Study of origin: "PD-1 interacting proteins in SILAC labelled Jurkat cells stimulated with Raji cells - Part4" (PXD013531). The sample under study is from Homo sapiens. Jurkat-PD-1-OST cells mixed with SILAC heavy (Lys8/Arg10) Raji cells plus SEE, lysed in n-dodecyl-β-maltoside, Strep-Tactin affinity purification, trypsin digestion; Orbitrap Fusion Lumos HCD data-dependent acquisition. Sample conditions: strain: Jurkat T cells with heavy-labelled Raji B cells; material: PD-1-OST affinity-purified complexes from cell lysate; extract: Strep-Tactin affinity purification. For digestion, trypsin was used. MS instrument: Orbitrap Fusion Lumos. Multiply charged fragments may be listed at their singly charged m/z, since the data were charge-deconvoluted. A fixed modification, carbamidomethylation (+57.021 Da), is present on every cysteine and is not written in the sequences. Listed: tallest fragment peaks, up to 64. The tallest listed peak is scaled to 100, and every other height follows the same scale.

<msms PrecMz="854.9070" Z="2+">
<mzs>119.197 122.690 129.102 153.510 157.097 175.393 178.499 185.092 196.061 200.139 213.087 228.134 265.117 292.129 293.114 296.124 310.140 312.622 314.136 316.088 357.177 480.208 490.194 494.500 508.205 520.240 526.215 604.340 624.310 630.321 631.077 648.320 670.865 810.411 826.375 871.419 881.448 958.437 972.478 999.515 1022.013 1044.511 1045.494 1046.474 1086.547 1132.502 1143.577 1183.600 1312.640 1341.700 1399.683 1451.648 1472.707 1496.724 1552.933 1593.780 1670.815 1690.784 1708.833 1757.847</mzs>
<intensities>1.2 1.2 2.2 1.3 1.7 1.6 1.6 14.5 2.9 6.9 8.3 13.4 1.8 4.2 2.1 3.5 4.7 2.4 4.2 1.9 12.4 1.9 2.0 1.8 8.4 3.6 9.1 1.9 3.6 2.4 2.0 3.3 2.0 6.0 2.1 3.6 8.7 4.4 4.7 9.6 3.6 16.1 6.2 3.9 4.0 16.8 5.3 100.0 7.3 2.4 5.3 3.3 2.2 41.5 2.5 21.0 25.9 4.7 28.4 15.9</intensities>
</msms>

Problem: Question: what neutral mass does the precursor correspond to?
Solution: The calculation (m/z − 1.00728) × 2 returns 1707.799 Da.

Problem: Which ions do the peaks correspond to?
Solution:
999.515	y8
1086.547	y9 +S
1183.600	y10 +P
1312.640	y11 +E
1399.683	y12 +S
1496.724	y13 +P
1593.780	y14 +P
213.087	b2 +DP
310.140	b3 +P
526.215	b5 +SE
292.129	b3-H2O
508.205	b5-H2O
185.092	a2
296.124	int(PSE-H2O)
314.136	int(PSE)

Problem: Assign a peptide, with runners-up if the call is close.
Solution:
  DPPSEPSPLEAEFQR(+10.01), probability 0.99